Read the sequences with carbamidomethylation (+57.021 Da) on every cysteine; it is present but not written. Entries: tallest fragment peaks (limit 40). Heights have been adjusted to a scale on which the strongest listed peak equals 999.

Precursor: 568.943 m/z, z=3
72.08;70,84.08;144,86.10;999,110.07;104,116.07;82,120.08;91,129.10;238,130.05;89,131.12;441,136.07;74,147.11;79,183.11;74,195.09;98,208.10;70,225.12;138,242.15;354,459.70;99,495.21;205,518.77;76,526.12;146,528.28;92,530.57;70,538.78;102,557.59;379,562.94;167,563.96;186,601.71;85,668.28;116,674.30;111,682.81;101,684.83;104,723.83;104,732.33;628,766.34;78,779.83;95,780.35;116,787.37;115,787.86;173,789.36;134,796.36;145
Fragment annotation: 147.11 = y1 | 682.81 = y11²⁺ | 732.33 = y12²⁺ | 796.36 = y13²⁺ | 242.15 = b2 | 129.10 = y1-H2O | 674.30 = y11-NH3²⁺ | 723.83 = y12-NH3²⁺ | 787.37 = y13-H2O²⁺ | 787.86 = y13-NH3²⁺ | 225.12 = b2-NH3 | 562.94 = parent-H2O³⁺ | 72.08 = immonium V | 84.08 = immonium K-NH3 | 86.10 = immonium L/I | 110.07 = immonium H | 120.08 = immonium F | 136.07 = immonium Y
Best hit: LQVQGFYDVLGHYK with a potassium ion in place of a proton (+37.956 Da) (unlocalised)
Confidence in the match: tentative
Runners-up: none close

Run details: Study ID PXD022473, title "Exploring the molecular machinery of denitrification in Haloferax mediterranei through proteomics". The sample is from Haloferax mediterranei ATCC 33500. Conditions of this sample: strain: R-4 (ATCC 33500); material: membrane fraction (detergent micelles); genotype: wild type; treatment: anaerobic with 50 mM nitrate (denitrifying); time: 6 days anaerobic incubation; medium: 20% salt water with 0.5% yeast extract; extract: Triton X-100 solubilised membrane proteins; method: reversed-phase peptide LC, positive ESI QTOF, Auto MS/MS. The digesting enzyme was trypsin. The fragments were produced by CID.